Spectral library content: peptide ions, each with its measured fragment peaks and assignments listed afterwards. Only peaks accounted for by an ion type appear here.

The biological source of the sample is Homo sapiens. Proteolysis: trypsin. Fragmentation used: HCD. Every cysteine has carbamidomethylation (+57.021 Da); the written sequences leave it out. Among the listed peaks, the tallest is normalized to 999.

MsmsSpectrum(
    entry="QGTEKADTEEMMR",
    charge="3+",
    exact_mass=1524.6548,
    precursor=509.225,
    mzs=np.array([101.071, 102.055, 104.053, 158.093, 168.077, 169.061, 175.119, 269.124, 270.108, 289.132, 299.153, 306.159, 315.165, 356.665, 398.170, 407.192, 437.200, 503.222, 527.249, 548.232, 555.750, 566.243, 598.285, 677.277, 695.287, 699.306, 713.309, 778.328, 796.334, 814.352, 911.353, 982.399]),
    intensities=np.array([123, 849, 136, 93, 100, 121, 375, 106, 73, 110, 80, 298, 65, 164, 89, 75, 648, 679, 85, 173, 74, 999, 147, 184, 458, 134, 307, 69, 404, 90, 200, 193]),
    ann=["a1+", "E immonium", "M immonium", "a2+", "b2-H2O+", "b2-NH3+", "y1+", "b3-H2O+", "b3-NH3+", "y2-NH3+", "b6-H2O++", "y2+", "int. KAD", "b7-H2O++", "b4-H2O+", "b8-H2O++", "y3+", "precursor-H2O+++", "b5-NH3+", "y4-H2O+", "y9++", "y4+", "b6-NH3+", "y5-H2O+", "y5+", "y12++", "b7-NH3+", "y6-H2O+", "y6+", "b8-NH3+", "y7+", "y8+"]
)
Match probability: 0.99

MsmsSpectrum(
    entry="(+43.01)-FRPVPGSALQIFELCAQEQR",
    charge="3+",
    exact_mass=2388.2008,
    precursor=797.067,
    mzs=np.array([214.154, 233.164, 242.149, 249.121, 261.159, 277.118, 303.176, 347.181, 383.703, 390.202, 419.220, 428.224, 432.219, 452.717, 484.769, 515.308, 543.304, 548.798, 554.291, 560.276, 631.314, 766.392, 774.314, 784.409, 791.343, 827.445, 855.443, 904.428, 940.537, 968.529, 1033.464, 1096.587, 1163.516, 1180.537, 1209.671, 1293.622, 1356.739, 1421.684, 1485.782, 1598.861]),
    intensities=np.array([51, 60, 197, 68, 77, 220, 239, 155, 71, 116, 247, 128, 258, 57, 256, 55, 629, 151, 211, 309, 476, 130, 88, 143, 905, 74, 999, 612, 80, 428, 521, 989, 85, 882, 342, 290, 81, 108, 136, 54]),
    ann=["int. LQ-CO", "int. IF-CO", "int. LQ", "int. FE-CO", "int. IF", "int. FE", "y2+", "b2+", "b7-H2O++", "int. IFE", "b8-H2O++", "b8++", "y3+", "y7++", "b9++", "a4+", "b4+", "b10++", "int. PGSALQ", "y4+", "y5+", "b7-H2O+", "y6-NH3+", "b7+", "y6+", "a8+", "b8+", "y7+", "a9+", "b9+", "y8+", "b10+", "y9-NH3+", "y9+", "b11+", "y10+", "b12+", "y11+", "b13+", "b14+"]
)
Match probability: 0.90